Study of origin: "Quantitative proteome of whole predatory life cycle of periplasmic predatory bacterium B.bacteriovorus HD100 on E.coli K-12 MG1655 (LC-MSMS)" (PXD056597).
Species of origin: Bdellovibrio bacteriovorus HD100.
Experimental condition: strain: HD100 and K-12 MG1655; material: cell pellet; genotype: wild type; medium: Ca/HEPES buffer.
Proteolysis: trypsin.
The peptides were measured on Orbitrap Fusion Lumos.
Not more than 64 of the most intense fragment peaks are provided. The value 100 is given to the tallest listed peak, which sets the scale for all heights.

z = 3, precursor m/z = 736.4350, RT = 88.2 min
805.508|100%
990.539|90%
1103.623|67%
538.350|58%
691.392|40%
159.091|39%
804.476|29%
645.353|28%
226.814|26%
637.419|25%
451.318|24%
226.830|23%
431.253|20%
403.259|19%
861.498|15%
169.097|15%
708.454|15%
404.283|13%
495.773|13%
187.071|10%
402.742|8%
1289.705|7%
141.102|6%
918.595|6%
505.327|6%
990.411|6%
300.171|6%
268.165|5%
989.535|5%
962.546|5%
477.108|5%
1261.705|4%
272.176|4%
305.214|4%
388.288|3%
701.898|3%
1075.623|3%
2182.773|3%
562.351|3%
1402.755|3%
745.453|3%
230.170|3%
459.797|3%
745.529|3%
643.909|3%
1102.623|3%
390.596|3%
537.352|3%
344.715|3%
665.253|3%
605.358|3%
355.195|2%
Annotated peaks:
- y1, 451.318
- y2, 538.350
- y3, 637.419
- y4, 708.454
- y5, 805.508
- y5(2+), 403.259
- y6, 918.595
- y6(2+), 459.797
- b1, 404.283
- b2, 505.327
- b3, 562.351
- b4, 691.392
- b5, 804.476
- b6, 861.498
- b7, 990.539
- b8, 1103.623
- b9, 1289.705
- a7, 962.546
- a8, 1075.623
- a9, 1261.705
- internal PA-CO, 141.102
- internal PA, 169.097
- internal GE, 187.071
- internal PAV, 268.165
- internal IW-CO, 272.176
- internal IW, 300.171
- internal PAVS, 355.195
- imm. W, 159.091
- tag ion, 305.214
Best candidate: [TMTpro]-VTGEIGEIWLPAVSK[TMTpro], 0.99
PTMs: a TMTpro tag on the N-terminus and a TMTpro tag on K15 | Calculated monoisotopic mass: 2206.2859 Da | Intensity explained: 78% | Bonds covered: 14 of 14 | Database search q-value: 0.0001 | From protein: Chemotaxis protein (Bd0121, Q6MRG4) | Species: Bdellovibrio bacteriovorus | Residues whose order the peaks leave open: none